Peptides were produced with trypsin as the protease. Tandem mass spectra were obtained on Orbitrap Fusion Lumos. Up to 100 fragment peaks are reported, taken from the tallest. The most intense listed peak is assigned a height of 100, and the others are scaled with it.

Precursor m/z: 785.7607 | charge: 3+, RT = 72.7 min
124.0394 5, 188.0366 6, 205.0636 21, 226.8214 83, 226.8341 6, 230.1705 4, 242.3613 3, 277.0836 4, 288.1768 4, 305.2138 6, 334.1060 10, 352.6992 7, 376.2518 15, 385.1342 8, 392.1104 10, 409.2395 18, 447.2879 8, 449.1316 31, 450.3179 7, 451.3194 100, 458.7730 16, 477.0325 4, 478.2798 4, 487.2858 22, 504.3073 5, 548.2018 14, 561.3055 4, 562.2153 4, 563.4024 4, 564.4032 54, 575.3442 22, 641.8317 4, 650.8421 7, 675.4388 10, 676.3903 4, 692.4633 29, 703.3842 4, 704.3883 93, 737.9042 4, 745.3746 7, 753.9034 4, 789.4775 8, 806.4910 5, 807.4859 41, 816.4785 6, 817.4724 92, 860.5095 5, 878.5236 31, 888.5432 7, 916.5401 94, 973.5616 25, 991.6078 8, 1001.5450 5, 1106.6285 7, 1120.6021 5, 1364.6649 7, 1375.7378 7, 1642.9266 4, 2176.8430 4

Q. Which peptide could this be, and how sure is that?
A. (tmtpro)-AAGAELVGM(ox)EDLADQIK(tmtpro)
Conf.: high

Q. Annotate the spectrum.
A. {"451.3194": "y1", "564.4032": "y2", "692.4633": "y3", "807.4859": "y4", "878.5236": "y5", "991.6078": "y6", "1106.6285": "y7", "376.2518": "b1", "447.2879": "b2", "504.3073": "b3", "575.3442": "b4", "704.3883": "b5", "817.4724": "b6", "916.5401": "b7", "973.5616": "b8", "1120.6021": "b9", "1364.6649": "b11", "675.4388": "y3-NH3", "789.4775": "y4-H2O", "860.5095": "y5-H2O", "1375.7378": "y10-CH4SO", "676.3903": "a5", "888.5432": "a7", "205.0636": "int. GM(ox)", "277.0836": "int. M(ox)E", "334.1060": "int. GM(ox)E", "392.1104": "int. M(ox)ED", "449.1316": "int. GM(ox)ED", "305.2138": "cleaved tag"}